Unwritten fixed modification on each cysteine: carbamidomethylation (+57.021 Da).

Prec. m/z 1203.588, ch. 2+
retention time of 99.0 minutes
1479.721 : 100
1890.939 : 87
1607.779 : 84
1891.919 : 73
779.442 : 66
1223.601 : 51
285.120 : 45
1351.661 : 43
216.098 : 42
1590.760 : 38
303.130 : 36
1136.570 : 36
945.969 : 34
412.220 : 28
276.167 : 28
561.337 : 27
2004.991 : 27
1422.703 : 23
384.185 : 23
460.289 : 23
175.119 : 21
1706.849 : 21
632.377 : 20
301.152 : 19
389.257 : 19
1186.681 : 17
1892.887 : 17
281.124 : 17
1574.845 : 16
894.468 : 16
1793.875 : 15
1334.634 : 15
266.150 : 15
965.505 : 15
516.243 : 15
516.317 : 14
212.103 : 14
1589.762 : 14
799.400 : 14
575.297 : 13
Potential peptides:
- TNSVNPSVQGAQSGNADFATAITR [firm, 99%]
Calculated monoisotopic mass: 2405.1571 Da; Explained intensity: 84%; Protein match: Dolichyl-diphosphooligosaccharide--protein glycosyltransferase 48 kDa subunit (ostb-1, P45971); Observed mass: 2405.161 Da
Explained peaks: 1479.721 y15; 1890.939 y19; 1607.779 y16; 779.442 y7; 1223.601 y12; 285.120 b3-H2O; 1351.661 y13; 216.098 b2; 1590.760 y16-NH3; 303.130 b3; 1136.570 y11; 945.969 y19++; 412.220 internal PSVQ; 276.167 y2; 561.337 y5; 2004.991 y20; 1422.703 y14; 384.185 b4-H2O; 460.289 y4; 175.119 y1; 1706.849 y17; 632.377 y6; 301.152 internal NSV; 894.468 y8; 1793.875 y18; 1334.634 y13-NH3; 965.505 y9; 516.243 b5; 212.103 internal NP; 1589.762 y16-H2O; 799.400 b8

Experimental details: The study covers Caenorhabditis elegans and Homo sapiens. Protease: trypsin. The instrument was Q Exactive HF, and the fragmentation method was HCD.